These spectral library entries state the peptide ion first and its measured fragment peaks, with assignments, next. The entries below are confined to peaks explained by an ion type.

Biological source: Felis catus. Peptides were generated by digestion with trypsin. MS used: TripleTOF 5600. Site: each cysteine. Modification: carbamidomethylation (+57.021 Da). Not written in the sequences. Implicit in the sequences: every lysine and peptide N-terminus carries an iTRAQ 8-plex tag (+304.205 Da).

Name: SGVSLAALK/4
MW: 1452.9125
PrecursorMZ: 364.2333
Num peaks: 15
157.133 196 int(LA-CO)
173.128 525 int(SL-CO)
185.128 107 int(LA)
201.124 239 int(SL)
305.214 155 whole tag
392.242 296 b1
421.270 69 a2
431.250 238 b2-H2O
449.263 894 b2
451.317 999 y1
520.334 148 a3
548.330 389 b3
564.399 190 y2
617.356 508 b4-H2O
635.371 374 b4
Conf.: high, 99%

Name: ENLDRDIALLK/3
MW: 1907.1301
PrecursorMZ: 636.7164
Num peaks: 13
434.259 168 b1
451.312 455 y1
548.291 108 b2
564.409 88 y2
643.359 114 b3-H2O
758.390 108 b4-H2O
776.419 101 b4
1030.495 121 b6-NH3
1047.542 123 b6
1231.649 269 b8
1456.886 100 y10-H2O
1457.832 163 b10
1908.143 999 precursor
Conf.: high, 99%